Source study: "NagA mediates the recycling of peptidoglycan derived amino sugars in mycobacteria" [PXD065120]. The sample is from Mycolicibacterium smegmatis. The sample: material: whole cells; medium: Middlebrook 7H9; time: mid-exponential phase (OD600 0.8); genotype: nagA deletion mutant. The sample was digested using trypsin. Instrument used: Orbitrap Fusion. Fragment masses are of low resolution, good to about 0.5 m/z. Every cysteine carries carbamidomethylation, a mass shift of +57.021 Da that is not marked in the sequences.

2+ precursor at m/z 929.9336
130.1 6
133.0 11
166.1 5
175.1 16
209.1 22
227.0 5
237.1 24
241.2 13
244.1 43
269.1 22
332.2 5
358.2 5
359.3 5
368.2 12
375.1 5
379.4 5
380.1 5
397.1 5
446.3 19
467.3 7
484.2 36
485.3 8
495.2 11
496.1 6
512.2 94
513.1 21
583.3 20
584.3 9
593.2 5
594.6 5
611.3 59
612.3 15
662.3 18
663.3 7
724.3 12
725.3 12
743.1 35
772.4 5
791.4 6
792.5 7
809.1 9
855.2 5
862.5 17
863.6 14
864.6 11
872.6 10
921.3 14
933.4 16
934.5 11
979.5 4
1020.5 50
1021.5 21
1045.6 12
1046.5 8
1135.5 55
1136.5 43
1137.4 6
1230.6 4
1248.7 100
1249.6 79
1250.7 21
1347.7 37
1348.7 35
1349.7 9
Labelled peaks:
- 175.1: y1 +R
- 359.3: y3 +LA
- 446.3: y4 +S
- 662.3: y6 +SE
- 791.4: y7 +E
- 862.5: y8 +A
- 933.4: y9 +A
- 467.3: y9^2
- 1020.5: y10 +S
- 1135.5: y11 +D
- 1248.7: y12 +I
- 1347.7: y13 +V
- 743.1: y14^2 +H
- 872.6: y16^2 +QM
- 244.1: b2 +DQ
- 375.1: b3 +M
- 512.2: b4 +H
- 611.3: b5 +V
- 724.3: b6 +I
- 1230.6: y12-H2O
- 227.0: b2-NH3
- 358.2: b3-NH3
- 495.2: b4-NH3
- 593.2: b5-H2O
- 979.5: b9-H2O
- 484.2: a4
- 583.3: a5
- 921.3: parent-H2O^2
- 513.1: b4 isotope
- 612.3: b5 isotope
- 663.3: y6 isotope
- 934.5: y9 isotope
- 1021.5: y10 isotope
- 1136.5: y11 isotope
- 1249.6: y12 isotope
- 1348.7: y13 isotope
Putative IDs:
#1 DQMHVIDSAAESESLAR - 99%
Modified residues: none
Monoisotopic mass: 1857.8527 Da
Mass error: -0.0 ppm
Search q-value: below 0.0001
From protein: Glycerol kinase (glpK, I7FVN6)
Protein positions: 322-338
Organism: Mycolicibacterium smegmatis
Precursor neutral mass: 1857.853 Da
Residues the ladder does not order: S12-E13, L15-A16